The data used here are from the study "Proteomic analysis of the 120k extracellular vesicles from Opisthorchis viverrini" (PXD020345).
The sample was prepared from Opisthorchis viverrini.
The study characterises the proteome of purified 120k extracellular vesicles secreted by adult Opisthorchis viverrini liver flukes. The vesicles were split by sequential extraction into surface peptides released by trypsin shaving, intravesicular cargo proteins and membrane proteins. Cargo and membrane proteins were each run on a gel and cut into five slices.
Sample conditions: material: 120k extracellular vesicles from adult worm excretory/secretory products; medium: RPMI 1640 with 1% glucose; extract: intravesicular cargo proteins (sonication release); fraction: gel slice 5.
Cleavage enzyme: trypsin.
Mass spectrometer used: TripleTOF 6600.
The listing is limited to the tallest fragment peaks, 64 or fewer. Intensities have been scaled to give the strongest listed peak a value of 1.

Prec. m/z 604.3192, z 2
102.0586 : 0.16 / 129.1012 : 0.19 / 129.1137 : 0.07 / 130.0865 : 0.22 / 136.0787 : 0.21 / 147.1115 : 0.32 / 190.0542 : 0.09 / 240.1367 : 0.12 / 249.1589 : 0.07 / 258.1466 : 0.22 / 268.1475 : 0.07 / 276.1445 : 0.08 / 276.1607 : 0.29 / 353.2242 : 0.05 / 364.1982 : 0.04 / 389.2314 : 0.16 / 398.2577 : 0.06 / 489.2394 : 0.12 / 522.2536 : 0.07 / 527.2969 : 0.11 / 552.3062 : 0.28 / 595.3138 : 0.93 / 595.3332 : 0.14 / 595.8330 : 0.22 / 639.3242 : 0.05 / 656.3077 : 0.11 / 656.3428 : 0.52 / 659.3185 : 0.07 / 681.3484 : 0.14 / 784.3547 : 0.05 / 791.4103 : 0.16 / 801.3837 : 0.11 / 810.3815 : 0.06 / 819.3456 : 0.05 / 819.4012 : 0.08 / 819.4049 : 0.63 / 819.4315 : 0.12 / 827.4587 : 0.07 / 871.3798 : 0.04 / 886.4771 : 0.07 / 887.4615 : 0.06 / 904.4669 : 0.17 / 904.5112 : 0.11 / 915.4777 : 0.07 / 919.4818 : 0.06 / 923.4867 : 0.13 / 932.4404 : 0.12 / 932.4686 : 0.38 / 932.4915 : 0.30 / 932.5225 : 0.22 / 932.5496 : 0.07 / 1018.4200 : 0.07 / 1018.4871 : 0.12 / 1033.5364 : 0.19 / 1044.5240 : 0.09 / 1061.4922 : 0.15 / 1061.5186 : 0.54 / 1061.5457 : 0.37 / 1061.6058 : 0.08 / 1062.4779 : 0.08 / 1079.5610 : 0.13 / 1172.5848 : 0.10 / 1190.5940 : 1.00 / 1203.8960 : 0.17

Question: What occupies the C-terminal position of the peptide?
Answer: The residue is lysine (K).

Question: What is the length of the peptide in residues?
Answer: The peptide is 9 residues long.

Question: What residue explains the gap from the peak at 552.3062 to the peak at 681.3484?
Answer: The match is glutamate (E): gap 129.0422, residue mass 129.0426.

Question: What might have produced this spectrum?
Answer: QRIEEYLEK (confidence 99%)

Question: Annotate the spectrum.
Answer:
mz,ion
102.0586,immonium E
129.1012,y1-H2O+
129.1137,immonium R
130.0865,y1-NH3+
136.0787,immonium Y
147.1115,y1+
258.1466,y2-H2O+
268.1475,b2-NH3+
276.1607,y2+
389.2314,y3+
398.2577,b3+
522.2536,b8-H2O++
527.2969,b4+
552.3062,y4+
595.3138,precursor-H2O++
595.8330,precursor-NH3++
639.3242,b5-NH3+
656.3428,b5+
681.3484,y5+
791.4103,a6+
801.3837,b6-H2O+
810.3815,y6+
819.4012,b6+
915.4777,b7-NH3+
923.4867,y7+
932.4915,b7+
1033.5364,a8+
1044.5240,b8-NH3+
1061.5186,b8+
1061.5457,y8-H2O+
1079.5610,y8+